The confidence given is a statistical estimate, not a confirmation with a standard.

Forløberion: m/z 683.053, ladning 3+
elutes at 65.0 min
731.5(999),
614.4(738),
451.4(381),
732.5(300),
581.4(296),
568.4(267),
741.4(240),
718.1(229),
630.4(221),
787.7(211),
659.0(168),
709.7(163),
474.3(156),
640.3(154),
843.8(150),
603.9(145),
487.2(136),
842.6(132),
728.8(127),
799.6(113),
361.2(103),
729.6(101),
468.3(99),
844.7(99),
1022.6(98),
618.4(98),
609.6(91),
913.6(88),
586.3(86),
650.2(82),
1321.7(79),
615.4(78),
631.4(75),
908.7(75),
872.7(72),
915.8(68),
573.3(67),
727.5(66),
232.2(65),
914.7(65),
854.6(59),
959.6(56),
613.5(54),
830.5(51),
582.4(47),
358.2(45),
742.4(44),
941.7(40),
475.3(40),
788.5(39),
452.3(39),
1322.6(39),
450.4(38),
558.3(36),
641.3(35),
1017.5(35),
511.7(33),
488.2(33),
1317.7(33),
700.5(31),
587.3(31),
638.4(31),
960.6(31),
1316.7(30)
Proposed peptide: (itraq8)-AELIPLM(ox)EVTGVLEGR - high, 99%
Calculated monoisotopic mass: 2046.1338 Da
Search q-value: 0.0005
Order taken from the database: A1-L3, I4-L6, V9-T10, G15-R16
Peak identities: 232.2 -> y(2), 361.2 -> y(3), 474.3 -> y(4), 475.3 -> y(4)+i, 487.2 -> b(2)-H2O, 488.2 -> b(2)-H2O+i, 573.3 -> y(5), 609.6 -> b(8)^2, 613.5 -> y(6)-NH3, 618.4 -> b(3), 630.4 -> y(6), 631.4 -> y(6)+i, 659.0 -> y(12)^2 or b(9)^2, 700.5 -> b(10)-H2O^2, 709.7 -> b(10)^2, 731.5 -> y(7) or b(4), 787.7 -> b(12)^2, 830.5 -> y(8), 843.8 -> b(13)^2, 908.7 -> b(14)^2, 913.6 -> a(6), 941.7 -> b(6), 959.6 -> y(9), 960.6 -> y(9)+i

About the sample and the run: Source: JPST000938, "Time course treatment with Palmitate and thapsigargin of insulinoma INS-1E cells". The analysed material came from Rattus rattus. Experimental condition: material: INS-1E insulinoma cells; strain: INS-1E. Enzymatic digestion was performed using trypsin. The instrument in this experiment was LTQ Orbitrap Velos; ions were fragmented by CID. Fragments were measured at unit resolution, so match them within 0.5 m/z.